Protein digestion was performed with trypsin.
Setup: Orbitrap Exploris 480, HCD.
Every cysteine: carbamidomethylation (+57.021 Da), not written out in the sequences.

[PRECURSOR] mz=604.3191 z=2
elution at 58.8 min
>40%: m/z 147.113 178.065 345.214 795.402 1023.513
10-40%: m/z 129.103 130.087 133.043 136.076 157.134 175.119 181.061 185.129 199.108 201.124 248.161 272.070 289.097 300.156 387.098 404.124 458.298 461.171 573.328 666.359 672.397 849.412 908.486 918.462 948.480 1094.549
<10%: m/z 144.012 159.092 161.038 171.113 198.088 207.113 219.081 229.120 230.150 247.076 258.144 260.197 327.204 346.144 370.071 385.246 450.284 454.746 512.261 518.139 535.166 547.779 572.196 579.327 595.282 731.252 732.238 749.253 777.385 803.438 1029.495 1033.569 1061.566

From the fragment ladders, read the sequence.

Converting the precursor at m/z 604.3191 (2+) to neutral mass gives 1206.624 Da.

Starting from water plus a proton (19.018), the y series reads from the C-terminus:
y1 175.119: +156.101 = R
y3 450.284: +275.165 = a gap that fits F + K (order open)
y4 579.327: +129.043 = E
y5 666.359: +87.032 = S
y6 795.402: +129.043 = E
y7 908.486: +113.084 = L/I
y8 1023.513: +115.027 = D
y9 1094.549: +71.036 = A
MH+ minus the last y ion: 113.08 = L/I

b fragments, read from the N-terminus, starting with one proton (1.007):
b2 185.129: +184.122 = a gap that fits A + L/I (order open)
b3 300.156: +115.027 = D

Combined: LADLESE<275.165>R. These steps give only the mass of each gap. L stands for leucine or isoleucine, which have the same mass.

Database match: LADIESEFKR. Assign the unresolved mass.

Gap 275.165 -> FK (275.163)
Peptide mass: 1206.624 Da (calculated).

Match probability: 99%
Marked peaks:
| m/z | ion |
|---|---|
| 157.13 | a2 |
| 175.12 | y1 |
| 185.13 | b2 |
| 300.16 | b3 |
| 450.28 | y3 |
| 454.75 | y7^2 |
| 512.26 | y8^2 |
| 547.78 | y9^2 |
| 579.33 | y4 |
| 666.36 | y5 |
| 777.39 | y6-18 |
| 795.40 | y6 |
| 908.49 | y7 |
| 1023.51 | y8 |
| 1094.55 | y9 |